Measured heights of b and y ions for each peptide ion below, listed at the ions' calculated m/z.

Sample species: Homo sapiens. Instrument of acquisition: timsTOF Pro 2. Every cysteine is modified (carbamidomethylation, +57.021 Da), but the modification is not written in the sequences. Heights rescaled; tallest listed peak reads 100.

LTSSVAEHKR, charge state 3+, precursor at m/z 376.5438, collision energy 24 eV
(303.214,82) y2
(440.273,69) y3
(569.315,55) y4
(640.353,62) y5
(739.421,47) y6
(826.453,22) y7
(913.485,100) y8

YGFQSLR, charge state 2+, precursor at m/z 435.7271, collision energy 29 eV
(368.160,24) b3
(375.235,22) y3
(503.294,33) y4
(650.362,98) y5
(707.383,100) y6

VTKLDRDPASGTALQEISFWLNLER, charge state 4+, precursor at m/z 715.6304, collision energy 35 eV
(304.162,45) y2
(415.730,100) y6^2
(417.246,12) y3
(531.289,65) y4
(542.293,49) b10^2
(621.328,11) b12^2
(644.373,62) y5
(656.846,28) b13^2
(713.388,35) b14^2
(774.414,92) y12^2
(777.418,22) b15^2
(828.457,25) b7
(830.452,63) y6
(841.939,21) b16^2
(860.457,10) y14^2
(898.481,21) b17^2
(925.510,38) b8
(941.997,28) b18^2
(977.520,24) y7
(1064.552,22) y8
(1083.579,45) b10
(1177.636,10) y9
(1241.648,12) b12
(1278.677,55) b23^2
(1312.686,10) b13
(1425.770,13) b14

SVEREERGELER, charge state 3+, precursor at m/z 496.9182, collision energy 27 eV
(380.209,49) y6^2
(417.246,9) y3
(443.723,66) b7^2
(444.730,100) y7^2
(472.233,10) b8^2
(472.251,59) b4
(509.252,48) y8^2
(536.755,42) b9^2
(546.288,44) y4
(601.294,68) b5
(603.310,78) y5
(651.823,49) y10^2
(657.818,23) b11^2
(730.337,9) b6

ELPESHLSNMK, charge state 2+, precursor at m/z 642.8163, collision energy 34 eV
(392.196,100) y3
(479.228,64) y4
(592.312,60) y5
(693.320,14) b6
(729.371,73) y6
(816.403,51) y7
(1007.479,58) b9
(1042.499,63) y9

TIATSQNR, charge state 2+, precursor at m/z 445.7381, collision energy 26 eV
(215.139,15) b2
(286.176,3) b3
(417.220,15) y3
(504.252,8) y4
(605.300,29) y5
(676.337,100) y6
(789.421,3) y7

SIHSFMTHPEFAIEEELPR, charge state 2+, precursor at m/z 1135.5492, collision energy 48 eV
(338.182,52) b3
(703.323,32) b6
(804.371,100) b7
(941.430,15) b8
(1329.668,56) y11

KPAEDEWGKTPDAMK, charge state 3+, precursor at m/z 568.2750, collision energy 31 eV
(278.153,54) y2
(349.190,67) y3
(426.235,37) b4
(464.217,46) y4
(541.262,69) b5
(561.270,92) y5
(571.777,100) b10^2
(662.318,42) y6
(670.304,12) b6
(677.817,41) b12^2
(703.816,29) y12^2
(739.335,42) y13^2
(778.856,13) b14^2
(787.861,62) y14^2
(847.434,12) y8
(856.384,38) b7
(913.405,31) b8
(1033.514,12) y9
(1041.500,30) b9
(1162.556,39) y10
(1406.626,28) y12

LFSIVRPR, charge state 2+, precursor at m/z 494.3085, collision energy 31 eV
(261.160,29) b2
(272.172,43) y2
(348.192,73) b3
(428.273,100) y3
(527.341,11) y4
(640.425,49) y5
(727.457,49) y6
(874.526,12) y7